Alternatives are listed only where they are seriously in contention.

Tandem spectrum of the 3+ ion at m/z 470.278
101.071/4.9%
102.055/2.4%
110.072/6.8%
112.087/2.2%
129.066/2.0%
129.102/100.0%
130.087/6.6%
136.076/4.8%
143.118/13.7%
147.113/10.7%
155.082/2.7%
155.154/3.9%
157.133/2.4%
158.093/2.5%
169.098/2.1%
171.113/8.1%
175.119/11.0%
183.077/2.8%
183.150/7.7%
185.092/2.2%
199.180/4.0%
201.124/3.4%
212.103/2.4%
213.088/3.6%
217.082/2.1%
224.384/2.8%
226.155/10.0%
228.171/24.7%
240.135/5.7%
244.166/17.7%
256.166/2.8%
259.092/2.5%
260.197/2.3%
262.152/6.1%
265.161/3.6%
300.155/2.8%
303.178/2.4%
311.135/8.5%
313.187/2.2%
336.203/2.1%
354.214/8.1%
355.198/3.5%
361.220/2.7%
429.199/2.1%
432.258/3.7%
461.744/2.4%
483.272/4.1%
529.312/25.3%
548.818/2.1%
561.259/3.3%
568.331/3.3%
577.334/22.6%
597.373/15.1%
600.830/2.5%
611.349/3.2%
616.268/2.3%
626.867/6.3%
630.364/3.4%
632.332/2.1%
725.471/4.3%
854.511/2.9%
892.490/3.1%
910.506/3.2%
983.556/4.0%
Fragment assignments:
y1	147.113
y2	244.166
y5	597.373
y6	725.471
y7	854.511
y8	983.556
y9^2	548.818
y10^2	577.334
y11^2	626.867
b2	256.166
b3	313.187
y1-17	130.087
y2-18	226.155
y3-18	354.214
y3-17	355.198
y8-18^2	483.272
y10-18^2	568.331
a1	129.102
a2	228.171
internal GL-28	143.118
internal GL	171.113
internal EE	259.092
internal GLE	300.155
internal GLEE	429.199
immonium Q	101.071
immonium E	102.055
Peptide candidates:
#1 (cam)-VVGLEEKPKQPK 90%
PTMs: carbamidomethylation on the N-terminus
Chemical formula: C63H109N17O19
Share of listed intensity explained: 64%
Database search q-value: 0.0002
Taxon: Streptomyces peucetius

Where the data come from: Taxon: Streptomyces peucetius subsp. caesius. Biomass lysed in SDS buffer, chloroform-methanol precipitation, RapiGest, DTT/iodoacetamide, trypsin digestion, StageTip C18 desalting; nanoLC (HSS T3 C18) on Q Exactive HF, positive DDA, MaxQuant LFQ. The peptides result from digestion with trypsin. Acquired on Q Exactive HF with HCD.